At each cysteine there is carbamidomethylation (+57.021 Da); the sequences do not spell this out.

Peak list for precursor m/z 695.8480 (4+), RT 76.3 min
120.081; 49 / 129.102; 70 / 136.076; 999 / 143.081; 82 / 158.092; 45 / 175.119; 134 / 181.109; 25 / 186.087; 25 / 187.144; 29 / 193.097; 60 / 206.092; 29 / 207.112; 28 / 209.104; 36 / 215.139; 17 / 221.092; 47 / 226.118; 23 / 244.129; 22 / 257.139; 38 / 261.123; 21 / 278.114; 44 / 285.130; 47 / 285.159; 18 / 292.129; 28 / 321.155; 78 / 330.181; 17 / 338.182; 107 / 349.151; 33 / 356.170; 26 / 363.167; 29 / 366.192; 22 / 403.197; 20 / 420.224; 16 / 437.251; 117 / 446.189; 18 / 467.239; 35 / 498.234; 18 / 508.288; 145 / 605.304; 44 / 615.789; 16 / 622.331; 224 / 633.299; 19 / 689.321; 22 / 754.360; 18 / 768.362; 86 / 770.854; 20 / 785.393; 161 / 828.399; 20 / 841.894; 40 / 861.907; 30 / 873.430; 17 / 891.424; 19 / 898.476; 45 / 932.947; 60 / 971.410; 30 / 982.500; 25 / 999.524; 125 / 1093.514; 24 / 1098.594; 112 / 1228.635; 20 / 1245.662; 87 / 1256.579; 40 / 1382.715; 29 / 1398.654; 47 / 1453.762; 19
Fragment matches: 175.12 [y1], 338.18 [y2], 437.25 [y3], 508.29 [y4], 622.33 [y5], 785.39 [y6], 898.48 [y7], 999.52 [y8], 1098.59 [y9], 1245.66 [y10], 1382.72 [y11], 1453.76 [y12], 143.08 [b2], 363.17 [b4], 971.41 [b9], 1398.65 [b14], 768.36 [b15^2], 841.89 [b16^2], 891.42 [b17^2], 158.09 [y1-NH3], 321.16 [y2-NH3], 420.22 [y3-NH3], 605.30 [y5-NH3], 982.50 [y8-NH3], 1228.64 [y10-NH3], 932.95 [b18-H2O^2], 181.11 [internal AH-CO], 186.09 [internal NA], 187.14 [internal TL-CO], 193.10 [internal YG-CO], 209.10 [internal AH], 215.14 [internal TL], 221.09 [internal YG], 244.13 [internal DK], 278.11 [internal YN], 292.13 [internal AYG], 349.15 [internal YNA], 356.17 [internal AHF], 446.19 [internal SDKD], 120.08 [F immonium], 136.08 [Y immonium]
Top candidate: AAYGYSDKDAATLAHFVTIYNAVYR
Confidence: confident
Could also be: none found
Modifications: none; Intensity explained: 85%; Bonds covered: 15 of 24; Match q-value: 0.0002; Stretches of unproven order: Y3-G4, Y5-D9, A10-L13

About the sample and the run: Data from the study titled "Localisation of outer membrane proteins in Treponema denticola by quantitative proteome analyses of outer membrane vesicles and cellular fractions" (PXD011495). Sample from Treponema denticola ATCC 35405. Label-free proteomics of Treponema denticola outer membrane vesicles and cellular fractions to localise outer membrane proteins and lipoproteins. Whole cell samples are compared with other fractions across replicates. Experimental condition: strain: ATCC 35405. The digestion used trypsin. Tandem mass spectra were obtained on Q Exactive.